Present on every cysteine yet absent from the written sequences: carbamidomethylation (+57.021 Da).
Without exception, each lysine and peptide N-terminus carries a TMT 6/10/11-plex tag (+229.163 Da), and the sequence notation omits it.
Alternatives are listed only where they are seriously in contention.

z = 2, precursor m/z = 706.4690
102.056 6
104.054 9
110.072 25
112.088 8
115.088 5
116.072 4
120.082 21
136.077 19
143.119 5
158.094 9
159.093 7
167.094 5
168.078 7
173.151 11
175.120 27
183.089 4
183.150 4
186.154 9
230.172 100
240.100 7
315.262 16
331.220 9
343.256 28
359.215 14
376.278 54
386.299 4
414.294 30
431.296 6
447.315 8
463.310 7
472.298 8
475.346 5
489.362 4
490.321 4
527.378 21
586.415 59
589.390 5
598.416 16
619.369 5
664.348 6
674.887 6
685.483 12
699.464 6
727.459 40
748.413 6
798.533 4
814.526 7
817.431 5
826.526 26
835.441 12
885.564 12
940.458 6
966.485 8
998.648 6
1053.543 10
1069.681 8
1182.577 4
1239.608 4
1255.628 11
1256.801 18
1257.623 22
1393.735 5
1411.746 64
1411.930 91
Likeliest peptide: LALAEVPLK, 99%
Mods: only the fixed ones
Cleavages seen: 8 of 8
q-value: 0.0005
Organism: Cupriavidus necator
Neutral mass: 1410.923 Da
Fragment annotation:
102.056 6 E immonium
104.054 9 ?
110.072 25 ?
112.088 8 ?
115.088 5 ?
116.072 4 ?
120.082 21 ?
136.077 19 ?
143.119 5 ?
158.094 9 ?
159.093 7 ?
167.094 5 ?
168.078 7 ?
173.151 11 ?
175.120 27 ?
183.089 4 ?
183.150 4 ?
186.154 9 ?
230.172 100 whole tag
240.100 7 ?
315.262 16 a1
331.220 9 ?
343.256 28 b1
359.215 14 ?
376.278 54 y1
386.299 4 a2
414.294 30 b2
431.296 6 ?
447.315 8 ?
463.310 7 ?
472.298 8 ?
475.346 5 ?
489.362 4 y2
490.321 4 ?
527.378 21 b3
586.415 59 y3
589.390 5 ?
598.416 16 b4
619.369 5 ?
664.348 6 ?
674.887 6 ?
685.483 12 y4
699.464 6 a5
727.459 40 b5
748.413 6 ?
798.533 4 a6
814.526 7 y5
817.431 5 ?
826.526 26 b6
835.441 12 ?
885.564 12 y6
940.458 6 ?
966.485 8 ?
998.648 6 y7
1053.543 10 ?
1069.681 8 y8
1182.577 4 ?
1239.608 4 ?
1255.628 11 ?
1256.801 18 ?
1257.623 22 ?
1393.735 5 ?
1411.746 64 ?
1411.930 91 precursor

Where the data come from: This sample is of Cupriavidus necator H16 origin. Sample details: strain: H16; material: cells. The enzyme used for digestion was trypsin. Instrument = Q Exactive. Processing: isotope clusters collapsed and converted to charge 1; other peaks left as measured.